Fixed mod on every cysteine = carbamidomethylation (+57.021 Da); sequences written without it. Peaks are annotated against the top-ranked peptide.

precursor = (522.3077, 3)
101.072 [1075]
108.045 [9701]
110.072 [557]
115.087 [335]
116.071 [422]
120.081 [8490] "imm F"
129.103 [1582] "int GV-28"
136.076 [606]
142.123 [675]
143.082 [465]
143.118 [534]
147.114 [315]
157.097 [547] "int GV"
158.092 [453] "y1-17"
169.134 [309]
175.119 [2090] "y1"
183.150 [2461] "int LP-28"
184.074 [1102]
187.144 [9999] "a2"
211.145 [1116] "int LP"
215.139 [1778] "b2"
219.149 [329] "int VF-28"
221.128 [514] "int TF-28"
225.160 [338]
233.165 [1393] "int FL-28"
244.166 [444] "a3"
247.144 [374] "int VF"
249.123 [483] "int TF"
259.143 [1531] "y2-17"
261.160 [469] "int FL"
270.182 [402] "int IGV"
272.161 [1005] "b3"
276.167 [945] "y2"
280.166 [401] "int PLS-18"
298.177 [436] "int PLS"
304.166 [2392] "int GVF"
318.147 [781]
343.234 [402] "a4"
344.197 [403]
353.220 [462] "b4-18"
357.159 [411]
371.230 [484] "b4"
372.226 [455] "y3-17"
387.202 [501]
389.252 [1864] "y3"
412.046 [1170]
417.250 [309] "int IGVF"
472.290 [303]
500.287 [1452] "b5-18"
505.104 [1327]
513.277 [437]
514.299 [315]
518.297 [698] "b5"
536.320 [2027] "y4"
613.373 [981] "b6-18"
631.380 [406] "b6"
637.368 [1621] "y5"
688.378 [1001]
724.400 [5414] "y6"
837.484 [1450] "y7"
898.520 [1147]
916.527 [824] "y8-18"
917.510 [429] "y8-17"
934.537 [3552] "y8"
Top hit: TIGVFLPLSTFITR (prob. 0.99)
Mods: none | Elemental formula: C75H121N17O19 | Precursor error: -0.8 ppm | Bond coverage: 12 of 13 | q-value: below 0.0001 | Order not shown by the fragments: T1-I2

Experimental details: Source species: Neurospora crassa. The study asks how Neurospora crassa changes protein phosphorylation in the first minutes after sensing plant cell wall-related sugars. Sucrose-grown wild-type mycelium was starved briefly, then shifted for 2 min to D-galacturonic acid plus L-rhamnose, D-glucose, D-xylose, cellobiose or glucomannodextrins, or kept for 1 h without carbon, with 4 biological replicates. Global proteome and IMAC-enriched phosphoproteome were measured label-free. Sample details: strain: FGSC 2489; genotype: wild type; medium: Vogel's salts, pre-grown on 2% sucrose; treatment: D-galacturonic acid + L-rhamnose; dose: 1 mM each; time: 2 minute. The peptides result from digestion with trypsin. The mass spectrometer was Q Exactive.